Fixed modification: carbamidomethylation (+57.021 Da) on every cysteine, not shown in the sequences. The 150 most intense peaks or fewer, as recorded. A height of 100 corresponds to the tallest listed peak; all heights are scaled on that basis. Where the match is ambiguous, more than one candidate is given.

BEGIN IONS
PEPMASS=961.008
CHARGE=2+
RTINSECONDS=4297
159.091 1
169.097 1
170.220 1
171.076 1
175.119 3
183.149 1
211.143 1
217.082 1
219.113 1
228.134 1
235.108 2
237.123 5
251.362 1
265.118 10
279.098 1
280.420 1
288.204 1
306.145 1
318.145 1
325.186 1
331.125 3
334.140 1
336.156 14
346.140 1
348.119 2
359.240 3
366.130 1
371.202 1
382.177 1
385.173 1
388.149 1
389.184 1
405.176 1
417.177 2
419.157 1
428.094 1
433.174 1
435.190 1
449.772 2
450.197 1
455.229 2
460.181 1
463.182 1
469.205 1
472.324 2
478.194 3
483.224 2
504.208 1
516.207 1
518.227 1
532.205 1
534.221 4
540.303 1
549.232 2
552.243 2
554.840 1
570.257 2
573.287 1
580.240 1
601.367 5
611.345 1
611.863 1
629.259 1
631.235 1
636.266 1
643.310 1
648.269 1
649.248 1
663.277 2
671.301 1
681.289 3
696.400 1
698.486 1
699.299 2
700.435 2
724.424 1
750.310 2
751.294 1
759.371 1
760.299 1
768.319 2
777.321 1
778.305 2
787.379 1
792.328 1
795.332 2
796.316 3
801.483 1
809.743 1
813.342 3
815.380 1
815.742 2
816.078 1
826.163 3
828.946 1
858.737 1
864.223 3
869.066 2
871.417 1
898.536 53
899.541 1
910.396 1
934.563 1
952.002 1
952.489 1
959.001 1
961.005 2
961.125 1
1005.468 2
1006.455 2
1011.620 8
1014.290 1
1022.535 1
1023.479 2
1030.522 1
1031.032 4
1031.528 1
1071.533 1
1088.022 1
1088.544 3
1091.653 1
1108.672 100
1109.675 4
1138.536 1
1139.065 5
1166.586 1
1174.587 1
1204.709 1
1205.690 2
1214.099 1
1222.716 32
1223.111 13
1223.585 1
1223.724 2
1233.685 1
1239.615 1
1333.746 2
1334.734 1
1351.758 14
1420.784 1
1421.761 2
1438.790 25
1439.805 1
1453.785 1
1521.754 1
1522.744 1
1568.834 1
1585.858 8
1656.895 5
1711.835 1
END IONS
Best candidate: TYAFSENPLPTVEIAIR
Confidence: secure, 99%
Elemental formula: C88H137N21O27
Matched intensity: 77%
Bond coverage: 15 of 16
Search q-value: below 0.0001
From protein: SWI/SNF-related matrix-associated actin-dependent regulator of chromatin subfamily B member 1 (SMARCB1, Q12824)
Protein's organism: Homo sapiens
Order not fixed by the main ion series: T1-Y2
Annotation:
y(1): 175.119
int PL-CO: 183.149
int PL: 211.143
int SE: 217.082
int AF: 219.113
int YA: 235.108
a(2): 237.123
b(2): 265.118
y(2): 288.204
int AFS: 306.145
b(3)-H2O: 318.145
int NPL: 325.186
int SEN: 331.125
b(3): 336.156
y(3): 359.240
int YAF: 382.177
int AFSE: 435.190
y(8)(2+): 449.772
a(4): 455.229
int YAFS: 469.205
y(4): 472.324
int FSEN: 478.194
b(4): 483.224
int PTVEI: 540.303
b(5)-H2O: 552.243
y(10)(2+): 554.840
b(5): 570.257
y(5): 601.367
int PTVEIA: 611.345
y(11)(2+): 611.863
a(6): 671.301
b(6)-H2O: 681.289
b(6): 699.299
y(6): 700.435
b(7)-H2O: 795.332
b(7)-NH3: 796.316
y(7): 801.483
b(7): 813.342
y(15)(2+): 828.946
y(8): 898.536
y(8) isotope: 899.541
b(8): 910.396
p-H2O(2+): 952.002
p-NH3(2+): 952.489
p(2+): 961.005
b(9)-H2O: 1005.468
b(9)-NH3: 1006.455
y(9): 1011.620
b(9): 1023.479
y(10)-NH3: 1091.653
y(10): 1108.672
y(10) isotope: 1109.675
y(11)-H2O: 1204.709
y(11)-NH3: 1205.690
y(11): 1222.716
y(11) isotope: 1223.724
y(12)-H2O: 1333.746
y(12): 1351.758
y(13)-H2O: 1420.784
y(13)-NH3: 1421.761
y(13): 1438.790
y(13) isotope: 1439.805
y(14)-NH3: 1568.834
y(14): 1585.858
y(15): 1656.895

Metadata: Organism of origin: Homo sapiens. The sample: strain: JVM2; material: nuclear protein extract; genotype: BioID2 only (control); treatment: doxycycline 0.1 ug/mL and biotin 50 uM; time: 24 h; extract: streptavidin pull-down of biotinylated proteins. Digestion enzyme: trypsin. The instrument was Orbitrap Fusion Lumos, and the fragmentation method was HCD.